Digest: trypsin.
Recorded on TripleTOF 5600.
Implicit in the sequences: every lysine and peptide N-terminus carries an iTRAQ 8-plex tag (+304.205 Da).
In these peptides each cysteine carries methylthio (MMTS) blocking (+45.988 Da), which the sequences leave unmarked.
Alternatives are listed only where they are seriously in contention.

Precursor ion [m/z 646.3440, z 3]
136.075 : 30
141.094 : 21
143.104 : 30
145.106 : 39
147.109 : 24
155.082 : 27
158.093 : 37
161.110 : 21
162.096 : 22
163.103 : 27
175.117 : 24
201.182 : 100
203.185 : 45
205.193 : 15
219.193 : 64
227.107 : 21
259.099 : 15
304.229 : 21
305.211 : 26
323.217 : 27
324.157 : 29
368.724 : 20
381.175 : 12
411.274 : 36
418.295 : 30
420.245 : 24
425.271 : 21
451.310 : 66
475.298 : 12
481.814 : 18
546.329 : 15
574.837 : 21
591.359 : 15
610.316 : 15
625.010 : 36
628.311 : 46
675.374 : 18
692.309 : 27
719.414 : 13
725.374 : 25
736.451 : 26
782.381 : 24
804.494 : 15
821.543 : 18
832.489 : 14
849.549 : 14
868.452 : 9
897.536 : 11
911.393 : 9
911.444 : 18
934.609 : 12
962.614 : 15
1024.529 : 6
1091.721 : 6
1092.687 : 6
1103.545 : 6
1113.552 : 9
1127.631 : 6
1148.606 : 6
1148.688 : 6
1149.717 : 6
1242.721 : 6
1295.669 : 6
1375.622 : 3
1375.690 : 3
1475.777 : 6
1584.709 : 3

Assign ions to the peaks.
y1 = 175.117, y6 = 692.309, b3 = 736.451, b3 2+ = 368.724, b4 2+ = 425.271, b5 = 962.614, b5 2+ = 481.814, b6 2+ = 546.329, b7 = 1148.688, b7 2+ = 574.837, y1-NH3 = 158.093, y6-CH4SO = 628.311, y8-CH4SO = 782.381, b2-NH3 = 591.359, b3-NH3 = 719.414, b4-NH3 = 832.489

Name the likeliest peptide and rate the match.
* RFQLLEGPPESM[Oxidation]GR | 0.99

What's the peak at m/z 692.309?
What appears at m/z 692.309 is y6, namely the last 6 residues (PESMGR), charge 1+.